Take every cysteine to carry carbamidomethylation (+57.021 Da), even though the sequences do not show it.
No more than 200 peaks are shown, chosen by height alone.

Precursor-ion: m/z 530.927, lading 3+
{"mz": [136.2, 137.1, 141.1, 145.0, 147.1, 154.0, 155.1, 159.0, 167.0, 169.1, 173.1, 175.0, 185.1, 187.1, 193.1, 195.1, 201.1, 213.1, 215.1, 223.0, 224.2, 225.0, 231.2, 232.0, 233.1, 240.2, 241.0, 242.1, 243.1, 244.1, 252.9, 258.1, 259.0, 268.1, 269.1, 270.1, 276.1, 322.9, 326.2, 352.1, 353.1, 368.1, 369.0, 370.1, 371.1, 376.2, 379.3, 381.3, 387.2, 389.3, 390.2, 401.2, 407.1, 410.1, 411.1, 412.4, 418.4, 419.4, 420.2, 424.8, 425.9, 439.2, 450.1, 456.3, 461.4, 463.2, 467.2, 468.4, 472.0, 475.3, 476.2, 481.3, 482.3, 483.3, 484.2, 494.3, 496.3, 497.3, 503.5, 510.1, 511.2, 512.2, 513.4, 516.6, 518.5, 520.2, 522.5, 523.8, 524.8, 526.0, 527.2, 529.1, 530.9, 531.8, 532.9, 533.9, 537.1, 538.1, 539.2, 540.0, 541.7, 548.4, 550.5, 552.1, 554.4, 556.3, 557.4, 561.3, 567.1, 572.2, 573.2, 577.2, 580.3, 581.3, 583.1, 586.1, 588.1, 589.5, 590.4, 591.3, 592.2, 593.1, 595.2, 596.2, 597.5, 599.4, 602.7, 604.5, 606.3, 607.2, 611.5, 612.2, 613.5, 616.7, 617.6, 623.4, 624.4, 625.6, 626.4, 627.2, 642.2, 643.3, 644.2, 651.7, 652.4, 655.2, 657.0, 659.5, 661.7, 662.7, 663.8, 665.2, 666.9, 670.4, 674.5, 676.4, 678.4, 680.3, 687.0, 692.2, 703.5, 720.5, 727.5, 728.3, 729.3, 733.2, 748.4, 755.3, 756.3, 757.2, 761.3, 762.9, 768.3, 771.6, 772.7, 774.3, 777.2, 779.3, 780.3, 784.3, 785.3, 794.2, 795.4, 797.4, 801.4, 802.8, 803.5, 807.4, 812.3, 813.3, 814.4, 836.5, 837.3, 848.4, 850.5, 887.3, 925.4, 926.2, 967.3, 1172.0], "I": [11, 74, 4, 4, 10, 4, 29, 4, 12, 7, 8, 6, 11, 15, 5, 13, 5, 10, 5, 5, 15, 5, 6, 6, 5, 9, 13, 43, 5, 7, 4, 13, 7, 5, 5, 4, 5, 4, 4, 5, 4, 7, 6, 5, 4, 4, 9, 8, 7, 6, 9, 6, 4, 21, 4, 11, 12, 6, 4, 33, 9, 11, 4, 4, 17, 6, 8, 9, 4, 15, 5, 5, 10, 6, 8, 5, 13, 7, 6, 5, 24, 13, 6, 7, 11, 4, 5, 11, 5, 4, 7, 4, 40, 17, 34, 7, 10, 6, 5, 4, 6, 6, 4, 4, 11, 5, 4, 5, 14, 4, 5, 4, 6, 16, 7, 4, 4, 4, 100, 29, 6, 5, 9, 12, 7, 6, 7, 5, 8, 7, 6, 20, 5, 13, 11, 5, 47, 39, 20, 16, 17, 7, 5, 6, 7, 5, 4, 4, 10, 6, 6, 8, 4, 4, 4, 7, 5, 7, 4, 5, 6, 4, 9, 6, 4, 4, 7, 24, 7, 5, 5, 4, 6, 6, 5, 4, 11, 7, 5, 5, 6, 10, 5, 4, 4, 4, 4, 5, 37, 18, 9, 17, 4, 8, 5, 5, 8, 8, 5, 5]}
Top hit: R[+10.0083]QDTLMGHDDAVSK[+8.0142]
Match confidence: confident, 99%
Formula: C51[13C]12H105N15[15N]6O24S | Explained intensity: 30% | Cleavages seen: 9 of 13 | Species: Homo sapiens | Precursor neutral mass: 1589.759 Da
What each peak is: y1-H2O at 137.1 | y1 at 155.1 | y2 at 242.1 | y7++ at 390.2 | b3 at 410.1 | b3 13C at 411.1 | y4 at 412.4 | b8++ or y9-H2O++ at 475.3 | y9++ at 484.2 | b4 at 511.2 | b9-H2O++ at 523.8 | b10-H2O++ at 581.3 | b10++ at 590.4 | b5-H2O at 606.3 | b11-H2O++ at 616.7 | b5 at 624.4 | y6 at 642.2 | y6 13C at 643.3 | b6 at 755.3 | b6 13C at 756.3 | b7 at 812.3 | b7 13C at 813.3 | y8 at 836.5 | y8 13C at 837.3

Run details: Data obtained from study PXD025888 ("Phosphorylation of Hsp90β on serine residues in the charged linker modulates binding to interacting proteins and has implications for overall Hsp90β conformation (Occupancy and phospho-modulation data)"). The origin of the sample is Homo sapiens. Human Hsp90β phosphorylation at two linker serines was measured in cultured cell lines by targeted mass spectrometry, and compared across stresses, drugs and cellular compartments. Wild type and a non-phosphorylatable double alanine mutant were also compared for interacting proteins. The mass spectrometer used for acquisition was Orbitrap Fusion. Expect fragment mass errors of up to 0.5 m/z.